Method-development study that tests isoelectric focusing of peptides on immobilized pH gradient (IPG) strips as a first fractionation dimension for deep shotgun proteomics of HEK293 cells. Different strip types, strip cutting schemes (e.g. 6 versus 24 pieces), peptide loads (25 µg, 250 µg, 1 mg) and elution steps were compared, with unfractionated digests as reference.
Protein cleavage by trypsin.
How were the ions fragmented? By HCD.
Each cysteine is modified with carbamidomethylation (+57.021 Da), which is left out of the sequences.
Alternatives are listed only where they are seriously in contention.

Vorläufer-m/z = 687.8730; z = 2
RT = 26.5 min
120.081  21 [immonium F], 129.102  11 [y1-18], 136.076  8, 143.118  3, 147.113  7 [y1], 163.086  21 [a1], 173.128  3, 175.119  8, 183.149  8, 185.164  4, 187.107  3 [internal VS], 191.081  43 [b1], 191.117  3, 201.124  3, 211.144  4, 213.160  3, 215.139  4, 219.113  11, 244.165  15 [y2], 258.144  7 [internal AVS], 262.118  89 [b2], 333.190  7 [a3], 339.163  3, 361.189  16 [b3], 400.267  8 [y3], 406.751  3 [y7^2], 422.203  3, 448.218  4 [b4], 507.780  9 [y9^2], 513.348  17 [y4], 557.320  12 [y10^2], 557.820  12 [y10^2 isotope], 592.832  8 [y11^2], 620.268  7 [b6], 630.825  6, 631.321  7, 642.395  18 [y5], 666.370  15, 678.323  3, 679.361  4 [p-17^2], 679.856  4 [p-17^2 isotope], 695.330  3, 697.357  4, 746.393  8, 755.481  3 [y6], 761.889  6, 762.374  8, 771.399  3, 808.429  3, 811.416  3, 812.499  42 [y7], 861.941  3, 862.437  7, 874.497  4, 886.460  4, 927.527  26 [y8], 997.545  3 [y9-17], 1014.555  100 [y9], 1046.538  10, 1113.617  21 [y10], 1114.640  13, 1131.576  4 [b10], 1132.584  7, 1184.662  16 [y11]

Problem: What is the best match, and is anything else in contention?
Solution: [+43.0058]-FAVSDGLELRPK (confidence 0.99)

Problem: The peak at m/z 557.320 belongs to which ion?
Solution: The annotation at m/z 557.320 is y10^2, which stands for the last 10 residues (VSDGLELRPK), charge 2+.

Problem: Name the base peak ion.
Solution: m/z 1014.555 represents y9, namely the last 9 residues (SDGLELRPK), charge 1+.

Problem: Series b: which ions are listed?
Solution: b1, b2, b3, b4, b6 and b10.

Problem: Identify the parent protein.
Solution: Solute carrier family 25 member 32 (SLC25A32, Q9H2D1), residues 50 to 61.